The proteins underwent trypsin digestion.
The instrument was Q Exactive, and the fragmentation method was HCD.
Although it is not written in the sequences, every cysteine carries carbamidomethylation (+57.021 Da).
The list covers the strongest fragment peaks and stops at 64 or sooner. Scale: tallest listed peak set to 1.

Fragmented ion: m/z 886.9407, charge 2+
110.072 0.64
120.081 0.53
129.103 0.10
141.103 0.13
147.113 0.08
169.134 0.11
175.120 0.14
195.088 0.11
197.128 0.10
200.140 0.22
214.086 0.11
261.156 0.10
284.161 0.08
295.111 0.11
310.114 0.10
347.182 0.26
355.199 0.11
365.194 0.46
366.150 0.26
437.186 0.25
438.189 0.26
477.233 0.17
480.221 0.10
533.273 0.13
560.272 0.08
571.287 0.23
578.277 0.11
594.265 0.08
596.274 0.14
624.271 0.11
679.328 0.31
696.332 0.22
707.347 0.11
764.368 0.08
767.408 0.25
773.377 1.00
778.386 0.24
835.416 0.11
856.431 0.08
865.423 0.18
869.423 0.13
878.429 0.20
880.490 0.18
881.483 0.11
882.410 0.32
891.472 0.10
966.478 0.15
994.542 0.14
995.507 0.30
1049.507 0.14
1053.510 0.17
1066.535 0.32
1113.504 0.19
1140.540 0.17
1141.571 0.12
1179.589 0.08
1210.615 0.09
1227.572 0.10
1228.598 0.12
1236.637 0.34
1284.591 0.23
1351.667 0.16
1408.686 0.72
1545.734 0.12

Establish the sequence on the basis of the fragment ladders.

Precursor m/z = 886.9407, charge = 2+, neutral mass = 1771.867 Da.

From the C-terminus, the y series, with water plus one proton (19.018) as its origin:
y1 175.120: +156.102 = R
y(n) 533.273: +358.153 = an open gap
y(n) 696.332: +163.059 = Y
y(n) 882.410: +186.078 = W
y(n) 995.507: +113.097 = L/I
y(n) 1066.535: +71.028 = A
y(n) 1236.637: +170.102 = perhaps A + V, or G + L/I (order unknown)
y(n) 1351.667: +115.030 = D
y(n) 1408.686: +57.019 = G
y(n) 1545.734: +137.048 = H
Intact peptide (MH+) less the final y ion: 227.14 = perhaps A + R, or L/I + N, or Q + V (order unknown)

b series, read from the N-terminus, starting from a proton (1.007):
b(n) 365.194: +364.187 = an open gap
b(n) 594.265: +229.071 = perhaps D + N (order unknown)
b(n) 707.347: +113.082 = L/I
b(n) 778.386: +71.039 = A
b(n) 891.472: +113.086 = L/I

b 594.265 plus y 1236.637 differs from the neutral mass plus two protons by 57.02 = G

These steps get as far as [227.14 Da]HGDGLALWY[358.153 Da]R, leaving the gaps open. Leu and Ile weigh the same, so both are written L.

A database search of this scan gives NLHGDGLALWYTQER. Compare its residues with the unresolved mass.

227.14 Da is NL, whose residues add up to 227.127.
358.153 Da is TQE, whose residues add up to 358.149.
The peptide's calculated mass is 1771.864 Da.

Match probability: 99%
Assignments: 110.072 imm(H), 175.120 y1, 195.088 internal-HG, 200.140 a2, 310.114 internal-HGD, 347.182 b3-18, 365.194 b3, 533.273 y4, 594.265 b6, 696.332 y5, 707.347 b7, 764.368 y13-18^2, 773.377 y13^2, 778.386 b8, 878.429 precursor-17^2, 882.410 y6, 891.472 b9, 995.507 y7, 1049.507 y8-17, 1066.535 y8, 1236.637 y10, 1351.667 y11, 1408.686 y12, 1545.734 y13